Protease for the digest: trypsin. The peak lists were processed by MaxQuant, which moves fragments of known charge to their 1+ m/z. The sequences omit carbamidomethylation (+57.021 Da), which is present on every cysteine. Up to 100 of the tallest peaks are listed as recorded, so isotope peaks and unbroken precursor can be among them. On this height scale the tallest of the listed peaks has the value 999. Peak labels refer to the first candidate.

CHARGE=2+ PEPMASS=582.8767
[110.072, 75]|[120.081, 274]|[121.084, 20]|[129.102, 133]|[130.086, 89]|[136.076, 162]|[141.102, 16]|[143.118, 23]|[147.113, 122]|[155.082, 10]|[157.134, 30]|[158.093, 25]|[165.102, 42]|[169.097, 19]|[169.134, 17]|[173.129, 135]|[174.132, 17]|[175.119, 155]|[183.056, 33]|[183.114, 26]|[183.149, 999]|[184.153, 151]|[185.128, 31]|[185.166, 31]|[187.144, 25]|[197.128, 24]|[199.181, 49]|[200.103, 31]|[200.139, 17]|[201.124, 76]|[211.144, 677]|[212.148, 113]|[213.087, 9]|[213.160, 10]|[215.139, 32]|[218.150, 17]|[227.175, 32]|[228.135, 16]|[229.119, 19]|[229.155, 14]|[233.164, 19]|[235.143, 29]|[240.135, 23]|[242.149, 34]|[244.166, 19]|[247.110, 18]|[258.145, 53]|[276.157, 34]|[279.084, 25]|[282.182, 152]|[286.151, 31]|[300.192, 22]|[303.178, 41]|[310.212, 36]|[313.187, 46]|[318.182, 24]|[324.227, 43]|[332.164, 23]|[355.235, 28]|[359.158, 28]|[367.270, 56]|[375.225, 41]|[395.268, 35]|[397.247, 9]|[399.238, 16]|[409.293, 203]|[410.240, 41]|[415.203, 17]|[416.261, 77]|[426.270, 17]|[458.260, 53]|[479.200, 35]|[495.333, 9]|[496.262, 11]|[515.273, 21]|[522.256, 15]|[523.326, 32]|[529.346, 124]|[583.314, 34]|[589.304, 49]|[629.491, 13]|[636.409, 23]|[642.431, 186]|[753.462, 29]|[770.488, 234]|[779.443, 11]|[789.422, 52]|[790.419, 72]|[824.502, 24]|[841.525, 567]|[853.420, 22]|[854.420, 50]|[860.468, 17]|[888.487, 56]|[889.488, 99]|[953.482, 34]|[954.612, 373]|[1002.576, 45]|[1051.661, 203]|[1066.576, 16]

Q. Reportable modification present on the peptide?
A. Negative.

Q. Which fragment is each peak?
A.
y1	175.119
y2	303.178
y3	416.261
y4	529.346
y5	642.431
y6	770.488
y7	841.525
y8	954.612
y9	1051.661
b2	211.144
b3	324.227
b4	395.268
b5	523.326
b6	636.409
y1-NH3	158.093
y2-NH3	286.151
y3-NH3	399.238
y6-NH3	753.462
y7-NH3	824.502
a2	183.149
a4	367.270
a5	495.333
internal LA-CO	157.134
internal LA	185.128
internal LL-CO	199.181
internal AQ	200.103
internal LL	227.175
internal QL	242.149
internal PLA	282.182
internal LAQ	313.187
internal QLL	355.235
internal PLAQ	410.240
internal LAQL	426.270
a2 iso1	184.153
b2 iso1	212.148

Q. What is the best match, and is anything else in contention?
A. LPLAQLLLQR (almost certain, 99%)